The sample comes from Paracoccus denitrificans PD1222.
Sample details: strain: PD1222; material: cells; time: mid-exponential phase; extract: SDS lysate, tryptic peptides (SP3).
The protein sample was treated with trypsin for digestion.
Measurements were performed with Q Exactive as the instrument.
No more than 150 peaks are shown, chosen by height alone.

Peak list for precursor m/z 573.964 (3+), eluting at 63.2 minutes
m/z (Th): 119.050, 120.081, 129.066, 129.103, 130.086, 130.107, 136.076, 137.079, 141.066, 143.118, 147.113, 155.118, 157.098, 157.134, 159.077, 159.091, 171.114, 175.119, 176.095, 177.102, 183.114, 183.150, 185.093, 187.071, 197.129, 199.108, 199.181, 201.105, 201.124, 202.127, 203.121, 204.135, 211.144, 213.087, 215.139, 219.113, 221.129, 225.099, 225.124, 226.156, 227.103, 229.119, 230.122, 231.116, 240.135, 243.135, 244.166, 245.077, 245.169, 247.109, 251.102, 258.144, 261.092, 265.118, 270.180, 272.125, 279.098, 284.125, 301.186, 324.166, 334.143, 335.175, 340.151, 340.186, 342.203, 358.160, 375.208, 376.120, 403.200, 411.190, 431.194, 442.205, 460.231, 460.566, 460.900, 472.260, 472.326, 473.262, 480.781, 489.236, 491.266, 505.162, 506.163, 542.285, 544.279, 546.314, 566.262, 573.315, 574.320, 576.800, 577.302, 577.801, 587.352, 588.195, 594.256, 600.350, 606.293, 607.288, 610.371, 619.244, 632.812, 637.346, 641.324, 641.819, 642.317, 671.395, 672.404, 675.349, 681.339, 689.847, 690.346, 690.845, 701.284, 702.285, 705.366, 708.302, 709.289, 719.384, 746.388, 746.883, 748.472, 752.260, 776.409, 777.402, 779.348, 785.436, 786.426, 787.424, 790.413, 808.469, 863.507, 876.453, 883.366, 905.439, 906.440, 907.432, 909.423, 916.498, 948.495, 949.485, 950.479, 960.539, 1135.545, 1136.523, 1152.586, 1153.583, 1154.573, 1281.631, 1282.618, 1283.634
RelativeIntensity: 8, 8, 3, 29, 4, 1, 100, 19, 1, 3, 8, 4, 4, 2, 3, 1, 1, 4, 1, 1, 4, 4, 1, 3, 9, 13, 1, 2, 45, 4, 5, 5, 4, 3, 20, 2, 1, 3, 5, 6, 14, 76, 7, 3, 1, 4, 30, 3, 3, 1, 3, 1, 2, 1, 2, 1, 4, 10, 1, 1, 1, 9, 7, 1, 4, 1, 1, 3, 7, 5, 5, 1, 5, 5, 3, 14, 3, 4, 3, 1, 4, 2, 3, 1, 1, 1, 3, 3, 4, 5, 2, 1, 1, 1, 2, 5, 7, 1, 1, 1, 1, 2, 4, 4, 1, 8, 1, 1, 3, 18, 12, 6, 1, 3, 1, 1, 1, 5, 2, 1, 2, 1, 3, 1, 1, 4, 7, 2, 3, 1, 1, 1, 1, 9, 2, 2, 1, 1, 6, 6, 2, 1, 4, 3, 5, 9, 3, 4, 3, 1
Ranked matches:
  VELPEGFYNAKPMPK (prob. 99%)
Mods: none
Calculated monoisotopic mass: 1718.8702 Da
Matched intensity: 68%
Protein match: YncI copper-binding domain-containing protein (Pden_4444, A1BAG4)
Protein positions: 62-76
Protein's organism: Paracoccus denitrificans
Observed mass: 1718.870 Da
Residues the ladder does not order: V1-E2, G6-F7
Fragment ions: y1 = 147.113, y2 = 244.166, y3 = 375.208, y4 = 472.260, y5 = 600.350, y6 = 671.395, y7 = 785.436, y8 = 948.495, y10 = 1152.586, y10 2+ = 576.800, y11 = 1281.631, y11 2+ = 641.324, y12 2+ = 689.847, y12 3+ = 460.231, y13 2+ = 746.388, b2 = 229.119, b3 = 342.203, y1-H2O = 129.103, y1-NH3 = 130.086, y2-H2O = 226.156, y11-NH3 2+ = 632.812, y12-NH3 2+ = 681.339, a2 = 201.124, internal EG-CO = 159.077, internal LP-CO = 183.150, internal EG = 187.071, internal PE-CO = 199.108, internal LP = 211.144, internal EL-CO = 215.139, internal EL-H2O = 225.124, internal PE = 227.103, internal EL = 243.135, internal PEG = 284.125, internal EGF = 334.143, internal ELP = 340.186, internal PEGF = 431.194, internal PEGFY = 594.256, internal PEGFYN = 708.302, immonium F = 120.081, immonium Y = 136.076, y1-H2O iso1 = 130.107, immonium Y iso1 = 137.079, a2 iso1 = 202.127, b2 iso1 = 230.122, y2 iso1 = 245.169, y12 3+ iso1 = 460.566, y12 3+ iso2 = 460.900, y4 iso1 = 473.262, y10 2+ iso1 = 577.302, y10 2+ iso2 = 577.801, y6 iso1 = 672.404, y12 2+ iso1 = 690.346, y12 2+ iso2 = 690.845, y13 2+ iso1 = 746.883